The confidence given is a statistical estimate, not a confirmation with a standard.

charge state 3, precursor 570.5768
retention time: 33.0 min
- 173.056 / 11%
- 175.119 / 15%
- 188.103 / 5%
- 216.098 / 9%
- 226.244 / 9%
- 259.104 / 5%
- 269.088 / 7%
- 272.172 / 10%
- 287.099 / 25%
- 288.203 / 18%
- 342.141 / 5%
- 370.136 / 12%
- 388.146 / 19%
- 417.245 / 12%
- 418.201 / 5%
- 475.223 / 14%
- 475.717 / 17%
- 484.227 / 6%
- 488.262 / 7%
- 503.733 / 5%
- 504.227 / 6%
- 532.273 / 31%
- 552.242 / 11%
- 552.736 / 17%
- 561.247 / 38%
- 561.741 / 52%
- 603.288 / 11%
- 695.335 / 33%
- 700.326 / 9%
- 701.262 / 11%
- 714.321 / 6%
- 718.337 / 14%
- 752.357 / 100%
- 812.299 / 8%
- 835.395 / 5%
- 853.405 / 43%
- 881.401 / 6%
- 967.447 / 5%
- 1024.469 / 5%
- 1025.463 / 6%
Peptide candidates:
- KATENSSYQDFS[+79.9663]PR (strong, 90%)
Modifications: phosphorylation on S12; Precursor error: -0.5 ppm; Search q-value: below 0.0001; Residues the ladder does not order: K1-S7, D10-S12
Ion assignments:
175.119 y1
272.172 y2
488.262 y4-98
603.288 y5-98
700.326 b7-18
701.262 y5
718.337 b7
812.299 y6-17
853.405 a8
881.401 b8

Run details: The sample was prepared from Arabidopsis thaliana. Sample conditions: strain: Col-0; genotype: wild type; material: shoot; treatment: abscisic acid (ABA); dose: 50 µM; time: 90 min; extract: phosphopeptide enrichment (HAMMOC). Enzymatic digestion was performed using trypsin. The spectra come from Q Exactive, and fragmentation was by HCD.